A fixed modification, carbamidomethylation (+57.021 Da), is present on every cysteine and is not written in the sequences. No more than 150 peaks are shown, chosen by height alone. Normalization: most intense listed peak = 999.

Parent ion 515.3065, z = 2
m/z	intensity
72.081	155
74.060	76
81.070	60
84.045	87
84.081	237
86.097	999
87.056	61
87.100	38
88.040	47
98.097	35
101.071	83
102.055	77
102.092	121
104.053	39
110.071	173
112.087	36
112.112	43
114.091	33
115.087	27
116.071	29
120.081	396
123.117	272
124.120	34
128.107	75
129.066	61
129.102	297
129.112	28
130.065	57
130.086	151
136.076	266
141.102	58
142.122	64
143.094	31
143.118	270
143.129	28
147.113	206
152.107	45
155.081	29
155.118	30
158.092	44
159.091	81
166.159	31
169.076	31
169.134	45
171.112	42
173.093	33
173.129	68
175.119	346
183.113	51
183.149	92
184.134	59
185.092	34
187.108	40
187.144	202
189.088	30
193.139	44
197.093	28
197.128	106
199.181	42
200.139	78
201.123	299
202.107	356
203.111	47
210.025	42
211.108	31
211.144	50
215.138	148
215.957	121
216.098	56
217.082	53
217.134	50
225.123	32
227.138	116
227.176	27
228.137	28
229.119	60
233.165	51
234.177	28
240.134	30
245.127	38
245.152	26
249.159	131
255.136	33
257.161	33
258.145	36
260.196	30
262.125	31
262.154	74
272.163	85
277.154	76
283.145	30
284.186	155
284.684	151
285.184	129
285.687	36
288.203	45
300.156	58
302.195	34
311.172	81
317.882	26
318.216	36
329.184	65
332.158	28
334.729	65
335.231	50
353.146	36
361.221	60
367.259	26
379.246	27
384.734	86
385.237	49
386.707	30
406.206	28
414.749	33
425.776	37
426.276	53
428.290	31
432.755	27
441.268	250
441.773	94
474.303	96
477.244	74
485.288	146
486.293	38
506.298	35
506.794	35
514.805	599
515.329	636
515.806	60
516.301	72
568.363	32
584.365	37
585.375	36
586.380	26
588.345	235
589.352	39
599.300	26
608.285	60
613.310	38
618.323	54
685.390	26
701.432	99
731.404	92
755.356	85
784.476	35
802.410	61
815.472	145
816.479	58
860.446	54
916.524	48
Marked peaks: 175.119 y1; 262.154 y2; 361.221 y3; 474.303 y4; 588.345 y5; 701.432 y6; 815.472 y7; 916.524 y8; 215.138 b2; 329.184 b3; 158.092 y1-17; 245.127 y2-17; 197.128 b2-18; 311.172 b3-18; 187.144 a2; 506.298 p-18^2+; 72.081 immonium V; 74.060 immonium T; 86.097 immonium L/I; 87.056 immonium N; 112.087 immonium R-17; 129.112 immonium R; 87.100 immonium L/I 13C; 589.352 y5 13C; 816.479 y7 13C
Candidate: LTNLNLVSR [confident]
Mods: none; Chemical formula: C44H80N14O14; Precursor mass error: +0.6 ppm; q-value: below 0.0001; Protein's organism: Mus musculus; Residues the ladder does not order: none
Probably co-isolated: IYFMAGSSR/2 at m/z 516.25, with 277.154 b2; 406.206 y4; 477.244 y5; 608.285 y6; 755.356 y7

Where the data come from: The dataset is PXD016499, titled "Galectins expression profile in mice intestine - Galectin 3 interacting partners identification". The sample was taken from Mus musculus. Sample details: strain: C57BL/6; material: jejunum enterocytes. The digesting enzyme was trypsin. Tandem mass spectra were obtained by HCD.